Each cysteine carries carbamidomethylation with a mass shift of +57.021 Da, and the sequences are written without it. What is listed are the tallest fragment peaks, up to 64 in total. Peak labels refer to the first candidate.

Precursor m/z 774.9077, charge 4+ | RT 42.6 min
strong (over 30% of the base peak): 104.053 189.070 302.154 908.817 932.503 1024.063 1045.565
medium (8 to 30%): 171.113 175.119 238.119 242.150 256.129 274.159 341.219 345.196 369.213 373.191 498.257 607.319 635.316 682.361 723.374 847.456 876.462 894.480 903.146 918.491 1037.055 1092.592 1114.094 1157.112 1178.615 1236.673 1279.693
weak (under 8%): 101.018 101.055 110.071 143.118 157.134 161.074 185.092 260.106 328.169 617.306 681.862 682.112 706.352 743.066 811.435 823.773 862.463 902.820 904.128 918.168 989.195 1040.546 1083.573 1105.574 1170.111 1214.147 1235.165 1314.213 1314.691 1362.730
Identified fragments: imm. M = 104.053, imm. H = 110.071, int(GL-CO) = 143.118, a2 = 161.074, int(GL) = 171.113, y1 = 175.119, int(PS) = 185.092, b2 = 189.070, int(APS-H2O) = 238.119, int(QL) = 242.150, int(APS) = 256.129, a3 = 274.159, b3 = 302.154, a4 = 345.196, int(LAPS) = 369.213, b4 = 373.191, int(PSALE) = 498.257, b12++ = 617.306, int(PVFYQ) = 635.316, y17+++ = 743.066, y19+++ = 823.773, y20+++ = 847.456, y21+++ = 876.462, y22+++ = 908.817, y25+++ = 989.195, y16-NH3++ = 1037.055, y16++ = 1045.565, y7 = 1083.573, y17-NH3++ = 1105.574, y17++ = 1114.094, y18-NH3++ = 1170.111, y18++ = 1178.615, y19++ = 1235.165, y9 = 1279.693, y22++ = 1362.730
Possible identities:
#1 MGLAPSALEHPETVLRDPVFYQLWK(+43.01)R (0.65)
Measured neutral mass: 3095.602 Da

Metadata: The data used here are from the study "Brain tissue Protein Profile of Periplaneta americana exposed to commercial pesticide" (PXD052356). The sample derives from Periplaneta americana. Proteome of brain tissue from American cockroaches killed by exposure to a commercial pesticide (Laxman Rekha) was profiled to identify proteins expressed under pesticide stress. A single pooled brain lysate from treated insects was analysed. Recorded for this sample: material: brain tissue; treatment: commercial pesticide (Laxman Rekha). The peptides come from proteins digested with trypsin. These are HCD spectra acquired on Q Exactive.